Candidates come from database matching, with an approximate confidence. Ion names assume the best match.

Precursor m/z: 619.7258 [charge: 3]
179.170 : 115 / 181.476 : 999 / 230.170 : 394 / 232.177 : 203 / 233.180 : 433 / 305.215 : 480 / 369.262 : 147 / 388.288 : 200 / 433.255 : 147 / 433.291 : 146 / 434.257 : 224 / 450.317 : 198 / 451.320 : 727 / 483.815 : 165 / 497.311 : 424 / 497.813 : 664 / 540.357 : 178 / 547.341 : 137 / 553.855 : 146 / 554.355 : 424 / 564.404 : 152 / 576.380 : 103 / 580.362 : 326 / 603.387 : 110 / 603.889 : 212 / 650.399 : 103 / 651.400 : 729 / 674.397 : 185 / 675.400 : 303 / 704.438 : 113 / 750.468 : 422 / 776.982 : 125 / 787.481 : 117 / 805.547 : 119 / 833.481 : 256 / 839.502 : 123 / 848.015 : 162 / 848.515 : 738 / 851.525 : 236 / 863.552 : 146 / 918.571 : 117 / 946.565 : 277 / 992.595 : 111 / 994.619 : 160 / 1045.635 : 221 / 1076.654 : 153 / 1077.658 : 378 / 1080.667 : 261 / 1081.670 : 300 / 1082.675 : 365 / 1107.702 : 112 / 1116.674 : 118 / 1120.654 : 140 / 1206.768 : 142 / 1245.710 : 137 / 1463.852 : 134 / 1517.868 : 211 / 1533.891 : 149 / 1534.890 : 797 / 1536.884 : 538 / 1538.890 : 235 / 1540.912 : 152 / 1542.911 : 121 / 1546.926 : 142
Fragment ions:
- 451.320: y(1) +K[TMTpro]
- 580.362: y(2) +E
- 651.400: y(3) +A
- 750.468: y(4) +V
- 863.552: y(5) +I
- 992.595: y(6) +E
- 1120.654: y(7) +Q
- 369.262: b(1) 2+ +[TMTpro]-K[TMTpro]
- 433.291: b(2) 2+ +Q
- 994.619: b(3) +E
- 497.813: b(3) 2+
- 1107.702: b(4) +I
- 554.355: b(4) 2+
- 1206.768: b(5) +V
- 603.889: b(5) 2+
- 305.215: whole tag
Likeliest peptide: [TMTpro]-K[TMTpro]QEIVAEK[TMTpro], 99%
Modifications: a TMTpro tag on the N-terminus, a TMTpro tag on K1 and a TMTpro tag on K8
Calculated monoisotopic mass: 1856.1553 Da
Precursor error: +0.2 ppm
Measured neutral mass: 1856.156 Da
Order not fixed by the main ion series: none

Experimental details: Organisms in this study: Homo sapiens and Mus musculus. Conditions of this sample: run type: fraction series; material: hippocampus; tmt channels: wild type and Crbn knockout mice (4 each); fraction: 10. The enzyme used for digestion was trypsin. MS/MS on Orbitrap Eclipse, fragmentation by HCD.